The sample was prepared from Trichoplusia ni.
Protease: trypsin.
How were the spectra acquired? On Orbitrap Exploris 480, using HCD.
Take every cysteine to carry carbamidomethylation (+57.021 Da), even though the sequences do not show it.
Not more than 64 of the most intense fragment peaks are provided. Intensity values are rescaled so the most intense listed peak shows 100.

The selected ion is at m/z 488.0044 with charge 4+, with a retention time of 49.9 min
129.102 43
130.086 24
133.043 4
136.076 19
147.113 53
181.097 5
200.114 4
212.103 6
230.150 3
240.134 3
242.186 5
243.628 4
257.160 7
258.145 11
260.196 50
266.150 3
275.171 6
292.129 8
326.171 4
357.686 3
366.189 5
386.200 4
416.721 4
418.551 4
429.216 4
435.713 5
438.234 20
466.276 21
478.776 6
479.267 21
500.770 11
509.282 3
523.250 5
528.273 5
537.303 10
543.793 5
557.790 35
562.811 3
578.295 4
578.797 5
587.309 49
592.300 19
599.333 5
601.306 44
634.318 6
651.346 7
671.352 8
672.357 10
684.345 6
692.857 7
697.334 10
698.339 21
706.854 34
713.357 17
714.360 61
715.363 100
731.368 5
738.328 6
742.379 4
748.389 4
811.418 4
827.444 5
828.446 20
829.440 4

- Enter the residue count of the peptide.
  It has 16 residues.

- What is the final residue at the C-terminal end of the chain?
  It is lysine (K).

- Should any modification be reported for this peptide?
  Modifications to report: none.

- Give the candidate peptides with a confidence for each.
  TGERTRWLNSPNVYQK (almost certain, 99%)

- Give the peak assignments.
  129.10 (y_1-H2O+); 130.09 (y_1-NH3+); 136.08 (imm(Y)); 147.11 (y_1+); 257.16 (y_2-H2O+); 258.15 (y_2-NH3+); 275.17 (y_2+); 366.19 (y_6-NH3++); 435.71 (b_7-NH3++); 438.23 (y_3+); 500.77 (b_8++); 537.30 (y_4+); 557.79 (b_9++); 592.30 (b_10-H2O++); 601.31 (b_10++); 634.32 (y_5-NH3+); 651.35 (y_5+); 684.35 (b_6-NH3+); 698.34 (b_12-NH3++); 706.85 (b_12++); 731.37 (y_6-NH3+)

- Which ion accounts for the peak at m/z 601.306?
  The peak at m/z 601.306 belongs to b_10++, i.e. the first 10 residues (TGERTRWLNS), charge 2+.